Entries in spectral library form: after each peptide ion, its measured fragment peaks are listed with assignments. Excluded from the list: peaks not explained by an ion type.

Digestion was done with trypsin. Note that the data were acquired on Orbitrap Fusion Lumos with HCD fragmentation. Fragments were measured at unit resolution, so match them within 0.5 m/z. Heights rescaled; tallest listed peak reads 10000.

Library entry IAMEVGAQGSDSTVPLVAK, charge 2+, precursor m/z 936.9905
x:527.37 | int:10000 | id:y5
x:1073.64 | int:3315 | id:y11
x:1329.84 | int:2998 | id:y14
x:1330.82 | int:2112 | id:y14+i
x:185.19 | int:2021 | id:b2
x:1074.69 | int:1616 | id:y11+i
x:1272.83 | int:1399 | id:y13
x:417.28 | int:1278 | id:a4
x:814.68 | int:1232 | id:y8
x:317.20 | int:1118 | id:y3
x:626.41 | int:1094 | id:y6
x:1184.60 | int:1068 | id:y12-NH3
x:445.14 | int:1008 | id:b4
x:528.41 | int:1007 | id:y5+i
x:1201.83 | int:977 | id:y12
x:857.33 | int:900 | id:b9
x:218.12 | int:842 | id:y2
x:1273.69 | int:799 | id:y13+i
x:1312.88 | int:793 | id:y14-NH3
Confidence: 0.99

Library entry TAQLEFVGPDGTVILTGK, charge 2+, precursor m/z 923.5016
x:1057.64 | int:10000 | id:y11
x:1156.67 | int:4934 | id:y12
x:1000.65 | int:3821 | id:y10
x:531.35 | int:3591 | id:y5
x:1303.73 | int:3516 | id:y13
x:418.33 | int:3345 | id:y4
x:301.12 | int:3193 | id:b3
x:1001.56 | int:2563 | id:y10+i
x:1432.92 | int:2542 | id:y14
x:773.60 | int:2522 | id:y15²⁺
x:1157.70 | int:2172 | id:y12+i
x:788.48 | int:2053 | id:y8
x:414.32 | int:1783 | id:b4
x:1040.64 | int:1744 | id:y11-NH3 or b10-H2O
Confidence: 0.99

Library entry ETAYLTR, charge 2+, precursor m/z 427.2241
x:389.33 | int:10000 | id:y3
x:552.39 | int:8438 | id:y4
x:623.40 | int:8374 | id:y5
x:276.25 | int:4888 | id:y2
x:624.35 | int:3013 | id:y5+i
x:553.35 | int:2866 | id:y4+i
x:390.29 | int:2106 | id:y3+i
x:175.11 | int:1758 | id:y1
x:213.15 | int:1267 | id:b2-H2O
x:203.09 | int:1216 | id:a2
x:724.43 | int:1061 | id:y6
x:259.18 | int:1042 | id:y2-NH3
x:158.11 | int:889 | id:y1-NH3
x:372.30 | int:560 | id:y3-NH3
x:284.14 | int:522 | id:b3-H2O
x:231.18 | int:507 | id:b2
x:725.44 | int:463 | id:y6+i
x:371.31 | int:396 | id:y3-H2O
x:535.37 | int:369 | id:y4-NH3
x:447.19 | int:326 | id:b4-H2O
x:534.32 | int:307 | id:y4-H2O
Confidence: 0.99

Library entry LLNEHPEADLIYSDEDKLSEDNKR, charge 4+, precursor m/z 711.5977
x:800.11 | int:10000 | id:y13²⁺
x:718.60 | int:4370 | id:y12²⁺
x:1132.68 | int:3420 | id:b10
x:1019.51 | int:3357 | id:b9
x:1119.33 | int:3020 | id:y19²⁺
x:873.35 | int:2795 | id:y22³⁺
x:748.41 | int:2301 | id:y6
x:856.70 | int:2234 | id:y14²⁺
x:1020.46 | int:1885 | id:b9+i
x:675.06 | int:1716 | id:y11²⁺
x:199.13 | int:1635 | id:a2
x:910.83 | int:1610 | id:y23³⁺
x:1133.60 | int:1533 | id:b10+i
x:552.99 | int:1501 | id:y9²⁺
x:861.49 | int:1426 | id:y7
x:495.34 | int:1262 | id:y8²⁺
x:792.45 | int:1235 | id:y20³⁺
x:1245.64 | int:1082 | id:b11
x:510.46 | int:995 | id:b9²⁺
x:749.45 | int:943 | id:y6+i
x:607.39 | int:920 | id:b5
x:913.05 | int:894 | id:y15²⁺
x:862.41 | int:884 | id:y7+i
x:1104.64 | int:878 | id:y9
x:175.08 | int:770 | id:y1
Confidence: 0.99

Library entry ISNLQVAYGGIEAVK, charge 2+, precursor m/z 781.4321
x:907.58 | int:10000 | id:y9
x:1006.68 | int:7202 | id:y10
x:908.57 | int:7129 | id:y9+i
x:836.49 | int:6704 | id:y8
x:315.24 | int:6104 | id:b3
x:1007.65 | int:5356 | id:y10+i
x:673.51 | int:4548 | id:y7
x:1134.67 | int:4407 | id:y11
x:1117.61 | int:3977 | id:y11-NH3
x:428.29 | int:3950 | id:b4
x:1135.64 | int:2805 | id:y11+i
x:297.23 | int:2542 | id:b3-H2O
x:837.48 | int:2358 | id:y8+i
x:674.48 | int:2092 | id:y7+i
x:446.26 | int:2074 | id:y4
x:400.29 | int:2012 | id:a4
x:638.38 | int:1975 | id:b6-NH3
x:1118.66 | int:1709 | id:y11-NH3+i
x:1247.72 | int:1620 | id:y12
x:539.42 | int:1613 | id:b5-NH3
x:559.34 | int:1537 | id:y5
Confidence: 0.99

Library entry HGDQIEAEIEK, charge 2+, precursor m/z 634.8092
x:880.40 | int:10000 | id:b8
x:1131.58 | int:5539 | id:y10
x:881.36 | int:4537 | id:b8+i
x:993.54 | int:3776 | id:b9
x:751.37 | int:3515 | id:b7
x:680.38 | int:3311 | id:b6
x:1132.58 | int:3278 | id:y10+i
x:258.15 | int:3237 | id:y2-H2O
x:626.07 | int:3022 | id:p-H2O²⁺
x:276.21 | int:2914 | id:y2
x:551.31 | int:2645 | id:b5
x:195.11 | int:2561 | id:b2
x:1122.57 | int:2430 | id:b10
x:1074.58 | int:2403 | id:y9
x:589.37 | int:2248 | id:y5
x:389.29 | int:2151 | id:y3
x:994.47 | int:1713 | id:b9+i
x:718.41 | int:1557 | id:y6
x:438.23 | int:1539 | id:b4
x:310.14 | int:1278 | id:b3
x:959.57 | int:1268 | id:y8
x:752.40 | int:1141 | id:b7+i
x:1123.50 | int:1140 | id:b10+i
x:518.36 | int:1125 | id:y4
x:1075.56 | int:1076 | id:y9+i
x:681.36 | int:1072 | id:b6+i
x:440.86 | int:993 | id:b8²⁺
x:523.32 | int:952 | id:a5
x:852.45 | int:948 | id:a8
x:965.52 | int:897 | id:a9
x:340.69 | int:857 | id:b6²⁺
x:376.25 | int:843 | id:b7²⁺
x:831.46 | int:794 | id:y7
x:292.09 | int:770 | id:b3-H2O
x:862.34 | int:751 | id:b8-H2O
Confidence: 0.99